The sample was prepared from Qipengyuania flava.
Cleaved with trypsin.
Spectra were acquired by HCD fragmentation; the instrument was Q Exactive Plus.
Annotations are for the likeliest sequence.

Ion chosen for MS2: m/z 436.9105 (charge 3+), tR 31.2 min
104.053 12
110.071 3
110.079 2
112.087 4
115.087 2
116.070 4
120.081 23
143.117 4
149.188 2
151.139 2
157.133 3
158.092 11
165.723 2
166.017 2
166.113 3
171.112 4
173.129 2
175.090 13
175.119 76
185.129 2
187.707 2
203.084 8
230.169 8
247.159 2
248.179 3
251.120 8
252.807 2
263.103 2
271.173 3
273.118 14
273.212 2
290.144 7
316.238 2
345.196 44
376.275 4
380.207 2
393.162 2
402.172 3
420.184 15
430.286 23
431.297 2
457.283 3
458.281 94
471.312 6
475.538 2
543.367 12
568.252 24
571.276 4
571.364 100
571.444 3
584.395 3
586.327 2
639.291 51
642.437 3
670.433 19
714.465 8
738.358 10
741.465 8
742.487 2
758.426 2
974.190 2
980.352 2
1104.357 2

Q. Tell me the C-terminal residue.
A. R, arginine.

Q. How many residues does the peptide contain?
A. The peptide has 9 residues.

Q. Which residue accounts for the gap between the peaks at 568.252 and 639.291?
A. Delta = 71.039; match: alanine (A) (residue mass 71.037).

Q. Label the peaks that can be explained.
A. y1 +R at 175.119, y2 +D at 290.144, y4 +MF at 568.252, y5 +A at 639.291, y6 +V at 738.358, b1 +[TMT6plex]-D at 345.196, b2 +L at 458.281, b3 +L at 571.364, b4 +V at 670.433, b5 +A at 741.465, y1-17 at 158.092, y2-17 at 273.118, y3-17 at 420.184, a2 at 430.286, a3 at 543.367, a4 at 642.437, int VA-28 at 143.117, int VA at 171.112, int AM-28 at 175.090, int AM at 203.084, int FD at 263.103, immonium M at 104.053, immonium R-17 at 112.087, immonium F at 120.081, whole tag at 230.169

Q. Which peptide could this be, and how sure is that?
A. [TMT6plex]-DLLVAMFDR [99%]

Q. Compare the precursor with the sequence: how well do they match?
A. Compared with the calculated m/z (436.9110), the error amounts to -1.1 ppm.

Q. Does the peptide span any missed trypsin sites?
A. No missed cleavages.

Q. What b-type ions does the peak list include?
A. b1, b2, b3, b4 and b5.